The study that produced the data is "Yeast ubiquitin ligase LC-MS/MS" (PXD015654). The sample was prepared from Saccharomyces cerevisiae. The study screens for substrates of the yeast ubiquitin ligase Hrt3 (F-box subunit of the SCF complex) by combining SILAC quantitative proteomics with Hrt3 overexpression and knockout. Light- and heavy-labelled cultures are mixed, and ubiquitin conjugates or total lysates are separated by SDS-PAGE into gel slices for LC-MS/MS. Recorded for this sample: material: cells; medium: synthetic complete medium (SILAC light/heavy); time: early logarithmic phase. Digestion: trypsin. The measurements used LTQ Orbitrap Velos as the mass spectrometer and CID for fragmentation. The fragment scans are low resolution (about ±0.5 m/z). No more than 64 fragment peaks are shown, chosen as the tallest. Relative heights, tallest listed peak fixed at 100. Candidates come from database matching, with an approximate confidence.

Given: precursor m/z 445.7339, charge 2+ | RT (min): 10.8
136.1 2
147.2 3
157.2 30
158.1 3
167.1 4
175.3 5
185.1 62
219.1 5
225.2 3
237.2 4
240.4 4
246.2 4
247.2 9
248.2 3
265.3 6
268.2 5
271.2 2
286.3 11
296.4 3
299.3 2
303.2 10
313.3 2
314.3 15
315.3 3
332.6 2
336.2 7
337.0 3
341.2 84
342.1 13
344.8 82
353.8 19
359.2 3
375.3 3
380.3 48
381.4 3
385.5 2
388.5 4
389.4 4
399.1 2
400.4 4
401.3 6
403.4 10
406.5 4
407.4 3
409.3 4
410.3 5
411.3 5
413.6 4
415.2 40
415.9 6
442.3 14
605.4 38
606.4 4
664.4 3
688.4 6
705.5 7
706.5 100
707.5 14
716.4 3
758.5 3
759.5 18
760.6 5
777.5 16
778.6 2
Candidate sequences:
#1 IATYQER[Label:13C(6)15N(4)] | 99%
Chemical formula: C32[13C]6H61N7[15N]4O13
Theoretical neutral mass: 889.4533 Da
Neutral mass: 889.453 Da
Order not fixed by the main ion series: E6-R7
Marked peaks:
* 136.1 = Imm-Y
* 157.2 = a2
* 185.1 = y1 or b2
* 268.2 = b3-H2O
* 286.3 = b3
* 303.2 = y4++
* 314.3 = y2
* 353.8 = y5++
* 380.3 = y6-H2O++
* 442.3 = y3
* 605.4 = y4
* 606.4 = y4 13C
* 706.5 = y5
* 707.5 = y5 13C
* 759.5 = y6-H2O
* 760.6 = y6-H2O 13C
* 777.5 = y6
* 778.6 = y6 13C